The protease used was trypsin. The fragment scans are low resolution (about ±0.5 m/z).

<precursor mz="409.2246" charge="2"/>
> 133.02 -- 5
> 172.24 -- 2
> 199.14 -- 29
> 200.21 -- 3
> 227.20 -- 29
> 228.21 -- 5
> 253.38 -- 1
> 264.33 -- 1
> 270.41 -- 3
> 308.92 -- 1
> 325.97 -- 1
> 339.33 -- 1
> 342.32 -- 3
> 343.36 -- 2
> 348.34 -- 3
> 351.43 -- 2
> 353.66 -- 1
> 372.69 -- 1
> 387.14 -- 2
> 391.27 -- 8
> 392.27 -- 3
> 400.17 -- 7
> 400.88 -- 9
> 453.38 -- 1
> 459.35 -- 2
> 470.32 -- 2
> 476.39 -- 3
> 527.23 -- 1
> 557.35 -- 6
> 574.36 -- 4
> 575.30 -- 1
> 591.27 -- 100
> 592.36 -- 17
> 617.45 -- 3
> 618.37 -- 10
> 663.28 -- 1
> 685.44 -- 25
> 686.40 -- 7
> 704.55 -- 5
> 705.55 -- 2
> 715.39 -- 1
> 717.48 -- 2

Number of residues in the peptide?
7 residues.

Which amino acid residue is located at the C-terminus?
N = asparagine.

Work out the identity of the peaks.
y1 +N (133.02), y3 +SK (348.34), y4 +Q (476.39), y5 +D (591.27), y6 +I (704.55), b2 +II (227.20), b3 +D (342.32), b5 +QS (557.35), b6 +K (685.44), y4-NH3 (459.35), y5-NH3 (574.36), a2 (199.14), y5-NH3 isotope (575.30), y5 isotope (592.36), y6 isotope (705.55)

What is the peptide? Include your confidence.
IIDQSKN (high, 99%)

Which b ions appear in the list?
b2, b3, b5 and b6.